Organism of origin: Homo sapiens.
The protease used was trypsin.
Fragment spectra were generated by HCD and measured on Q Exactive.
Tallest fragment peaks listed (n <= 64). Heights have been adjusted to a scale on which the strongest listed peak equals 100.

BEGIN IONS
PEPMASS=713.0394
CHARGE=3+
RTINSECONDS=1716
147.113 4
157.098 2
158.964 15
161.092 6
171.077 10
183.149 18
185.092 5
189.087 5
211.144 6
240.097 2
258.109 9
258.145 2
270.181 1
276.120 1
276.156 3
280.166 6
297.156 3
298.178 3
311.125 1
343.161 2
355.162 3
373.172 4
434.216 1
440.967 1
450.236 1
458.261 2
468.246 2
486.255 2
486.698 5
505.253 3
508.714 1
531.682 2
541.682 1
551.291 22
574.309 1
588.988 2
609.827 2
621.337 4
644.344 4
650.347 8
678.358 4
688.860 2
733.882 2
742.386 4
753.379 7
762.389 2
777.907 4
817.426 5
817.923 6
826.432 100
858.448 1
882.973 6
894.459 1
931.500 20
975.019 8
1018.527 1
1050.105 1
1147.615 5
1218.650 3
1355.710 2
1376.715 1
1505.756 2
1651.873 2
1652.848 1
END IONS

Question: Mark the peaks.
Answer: y1 (147.113); y2 (276.156); y8 (894.459); y10 (1147.615); y10 2+ (574.309); y11 (1218.650); y11 2+ (609.827); y12 (1355.710); y12 2+ (678.358); y13 2+ (742.386); y14 2+ (777.907); y15 (1651.873); y15 2+ (826.432); y16 2+ (882.973); y17 3+ (621.337); y18 2+ (975.019); y18 3+ (650.347); y19 2+ (1018.527); b2 (189.087); b3 (276.120); b4 (373.172); b5 (486.255); y2-H2O (258.145); y4-H2O (458.261); y13-NH3 2+ (733.882); y15-H2O 2+ (817.426); y15-NH3 2+ (817.923); b2-H2O (171.077); b3-H2O (258.109); b4-H2O (355.162); b5-H2O (468.246); a2 (161.092); int SP-CO (157.098); int PI-CO (183.149); int SP (185.092); int PI (211.144); int SPI-H2O (280.166); int PAQ (297.156); int SPI (298.178); int PAQH (434.216); int PAQHA (505.253)

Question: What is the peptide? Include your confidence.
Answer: TSSPIPAQHAPRPYASSLEK, very strong